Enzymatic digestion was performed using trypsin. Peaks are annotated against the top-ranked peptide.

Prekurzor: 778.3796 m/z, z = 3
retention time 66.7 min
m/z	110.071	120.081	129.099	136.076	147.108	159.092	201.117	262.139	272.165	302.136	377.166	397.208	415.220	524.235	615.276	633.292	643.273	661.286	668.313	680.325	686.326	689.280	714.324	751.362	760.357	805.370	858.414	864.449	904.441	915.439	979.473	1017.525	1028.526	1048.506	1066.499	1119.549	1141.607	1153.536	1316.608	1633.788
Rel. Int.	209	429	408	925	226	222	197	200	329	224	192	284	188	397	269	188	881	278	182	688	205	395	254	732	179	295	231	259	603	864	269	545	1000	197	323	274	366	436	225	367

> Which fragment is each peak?
262.139 y2 +DK, 377.166 y3 +D, 524.235 y4 +F, 680.325 y6 +GV, 751.362 y7 +A, 864.449 y8 +L, 979.473 y9 +D, 1066.499 y10 +S, 1153.536 y11 +S, 1316.608 y12 +Y, 805.370 b7, 904.441 b8 +V, 1017.525 b9 +L, 120.081 F immonium, 136.076 Y immonium

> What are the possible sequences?
AKFDVDEVLYSSDLAGVFDDK, probability 99%

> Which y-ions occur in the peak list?
y2, y3, y4, y6, y7, y8, y9, y10, y11 and y12.

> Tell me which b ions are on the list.
b7, b8 and b9.